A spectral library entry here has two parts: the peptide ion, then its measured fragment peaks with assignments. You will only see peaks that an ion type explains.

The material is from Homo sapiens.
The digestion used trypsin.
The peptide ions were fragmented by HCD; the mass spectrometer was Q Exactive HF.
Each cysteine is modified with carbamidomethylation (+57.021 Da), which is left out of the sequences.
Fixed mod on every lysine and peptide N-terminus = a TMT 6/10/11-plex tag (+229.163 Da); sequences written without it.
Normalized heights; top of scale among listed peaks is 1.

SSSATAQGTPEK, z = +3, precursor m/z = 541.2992
145.097 [0.05] [int. AT-CO],
155.081 [0.03] [int. AT-H2O],
158.092 [0.03] [int. QG-CO],
159.076 [0.07] [int. SA],
173.092 [0.04] [int. AT],
181.097 [0.02] [int. TP-H2O],
186.087 [0.05] [int. QG],
199.108 [0.09] [int. TP],
200.103 [0.08] [int. AQ],
227.102 [0.04] [int. PE],
230.170 [0.54] [intact tag],
292.684 [0.03] [y3-H2O^2],
301.689 [0.23] [y3^2],
317.202 [0.10] [b1],
343.207 [0.02] [y4-H2O^2],
371.719 [0.06] [y5-H2O^2],
376.240 [0.02] [a2],
376.276 [0.73] [y1],
386.224 [0.02] [b2-H2O],
404.234 [0.12] [b2],
463.272 [0.07] [a3],
473.255 [0.07] [b3-H2O],
487.307 [0.11] [y2-H2O],
491.266 [0.44] [b3],
505.318 [0.51] [y2],
534.308 [0.21] [a4],
544.293 [0.09] [b4-H2O],
562.304 [0.62] [b4],
584.360 [0.02] [y3-H2O],
602.371 [1.00] [y3],
635.356 [0.16] [a5],
644.335 [0.02] [y11-H2O^2],
645.340 [0.51] [b5-H2O],
663.351 [0.69] [b5],
703.418 [0.04] [y4],
706.393 [0.10] [a6],
716.379 [0.11] [b6-H2O],
734.388 [0.27] [b6],
742.429 [0.10] [y5-H2O],
760.440 [0.11] [y5],
834.451 [0.04] [a7],
862.447 [0.08] [b7],
919.469 [0.07] [b8]
Est. probability: 99%